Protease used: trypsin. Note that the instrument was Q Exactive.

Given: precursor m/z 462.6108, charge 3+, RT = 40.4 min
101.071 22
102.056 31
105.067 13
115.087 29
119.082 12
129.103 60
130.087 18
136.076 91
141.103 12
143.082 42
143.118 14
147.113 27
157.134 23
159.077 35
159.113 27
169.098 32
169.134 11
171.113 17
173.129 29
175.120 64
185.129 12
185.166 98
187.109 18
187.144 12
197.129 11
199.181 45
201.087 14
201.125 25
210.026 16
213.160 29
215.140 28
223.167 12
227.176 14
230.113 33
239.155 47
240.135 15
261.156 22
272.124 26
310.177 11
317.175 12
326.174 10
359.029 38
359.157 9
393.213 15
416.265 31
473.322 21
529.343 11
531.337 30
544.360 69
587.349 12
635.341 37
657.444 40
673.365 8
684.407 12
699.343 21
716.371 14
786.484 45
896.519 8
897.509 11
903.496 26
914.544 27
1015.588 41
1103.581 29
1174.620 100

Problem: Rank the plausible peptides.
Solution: VSALTQEIAAVRK
Posterior probability: 0.99
Alternative assignments: none found

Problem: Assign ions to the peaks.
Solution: 101.071 -> imm. Q | 102.056 -> imm. E | 129.103 -> y1-H2O+ | 130.087 -> y1-NH3+ | 147.113 -> y1+ | 159.113 -> a2+ | 169.098 -> b2-H2O+ | 187.109 -> b2+ | 240.135 -> b3-H2O+ | 359.157 -> internal TQE | 473.322 -> y4+ | 544.360 -> y5+ | 657.444 -> y6+ | 786.484 -> y7+ | 914.544 -> y8+ | 1015.588 -> y9+

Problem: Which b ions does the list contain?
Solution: b2.